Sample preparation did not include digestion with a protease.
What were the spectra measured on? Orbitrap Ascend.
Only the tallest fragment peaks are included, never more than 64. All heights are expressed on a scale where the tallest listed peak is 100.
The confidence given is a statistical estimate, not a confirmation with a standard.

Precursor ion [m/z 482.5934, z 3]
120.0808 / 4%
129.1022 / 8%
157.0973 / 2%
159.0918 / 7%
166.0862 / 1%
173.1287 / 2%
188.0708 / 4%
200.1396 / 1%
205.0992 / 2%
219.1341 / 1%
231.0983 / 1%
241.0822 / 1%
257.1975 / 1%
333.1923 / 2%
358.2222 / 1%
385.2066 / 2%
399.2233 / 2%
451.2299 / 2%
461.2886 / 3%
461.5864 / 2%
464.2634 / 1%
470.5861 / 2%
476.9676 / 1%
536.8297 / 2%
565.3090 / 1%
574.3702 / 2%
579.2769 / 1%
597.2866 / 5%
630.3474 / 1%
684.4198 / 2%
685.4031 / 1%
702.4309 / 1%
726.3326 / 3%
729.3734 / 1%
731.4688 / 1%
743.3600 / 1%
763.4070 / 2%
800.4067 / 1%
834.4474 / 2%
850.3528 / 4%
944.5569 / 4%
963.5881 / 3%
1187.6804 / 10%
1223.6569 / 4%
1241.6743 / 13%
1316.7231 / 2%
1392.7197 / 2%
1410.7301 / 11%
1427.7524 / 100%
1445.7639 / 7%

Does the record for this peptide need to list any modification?
None to report.

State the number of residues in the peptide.
11 residues long.

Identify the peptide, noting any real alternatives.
{"EEDKLEQIKKW": "confident, 99%"}

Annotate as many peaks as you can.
[(159.0918, "imm(W)"), (205.0992, "y(1)"), (231.0983, "a(2)"), (241.0822, "b(2)-H2O"), (333.1923, "y(2)"), (358.2222, "y(8) 3+"), (461.2886, "y(3)"), (536.8297, "y(8) 2+"), (574.3702, "y(4)"), (597.2866, "b(5)-H2O"), (685.4031, "y(5)-NH3"), (702.4309, "y(5)"), (726.3326, "b(6)-H2O"), (944.5569, "y(7)"), (1187.6804, "y(9)"), (1223.6569, "b(10)-H2O"), (1241.6743, "b(10)"), (1316.7231, "y(10)"), (1445.7639, "p")]
Probably mixed in: MAAERAVAF (2+, m/z 483.25): y(1) 166.0862, b(7) 729.3734, y(7) 763.4070, b(8) 800.4067, y(8) 834.4474